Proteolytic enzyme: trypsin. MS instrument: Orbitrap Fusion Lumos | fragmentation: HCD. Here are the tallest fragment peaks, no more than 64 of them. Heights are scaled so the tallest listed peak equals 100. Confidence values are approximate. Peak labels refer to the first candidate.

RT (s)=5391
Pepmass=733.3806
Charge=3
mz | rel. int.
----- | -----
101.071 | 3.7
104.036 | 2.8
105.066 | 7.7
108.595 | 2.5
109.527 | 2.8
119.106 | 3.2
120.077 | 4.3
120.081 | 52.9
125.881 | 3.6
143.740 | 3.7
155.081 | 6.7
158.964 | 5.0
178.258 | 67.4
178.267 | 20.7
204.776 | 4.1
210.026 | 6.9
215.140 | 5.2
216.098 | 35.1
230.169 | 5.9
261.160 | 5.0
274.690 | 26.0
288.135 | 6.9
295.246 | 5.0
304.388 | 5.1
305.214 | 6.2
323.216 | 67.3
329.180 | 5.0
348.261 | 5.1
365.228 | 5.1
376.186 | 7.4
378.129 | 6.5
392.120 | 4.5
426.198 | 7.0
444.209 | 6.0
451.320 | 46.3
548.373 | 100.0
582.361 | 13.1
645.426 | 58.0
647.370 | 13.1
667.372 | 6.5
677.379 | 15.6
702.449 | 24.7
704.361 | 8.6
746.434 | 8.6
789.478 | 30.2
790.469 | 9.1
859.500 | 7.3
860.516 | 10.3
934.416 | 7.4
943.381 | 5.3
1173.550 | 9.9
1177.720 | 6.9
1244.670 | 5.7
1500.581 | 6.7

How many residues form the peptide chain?
18 residues in total.

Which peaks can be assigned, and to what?
451.32 is y1 +K(tmtpro), 548.37 is y2 +P, 274.69 is y2^2, 645.43 is y3 +P, 323.22 is y3^2, 702.45 is y4 +G, 789.48 is y5 +S, 860.52 is y6 +A, 216.10 is b2 +SQ, 329.18 is b3 +L, 444.21 is b4 +D, 704.36 is b6 +LF, 934.42 is b8 +DD, 426.20 is b4-H2O, 1173.55 is b11-H2O, 155.08 is internal-GP, 261.16 is internal-LF, 376.19 is internal-DLF, 378.13 is internal-FDD, 101.07 is imm. Q, 120.08 is imm. F, 305.21 is tag ion

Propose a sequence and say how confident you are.
SQLDLFDDVGTFASGPPK(tmtpro), probability 0.99

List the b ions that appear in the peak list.
b2, b3, b4, b6 and b8.

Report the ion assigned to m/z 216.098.
m/z 216.098 = b2; the first 2 residues (SQ), charge 1+.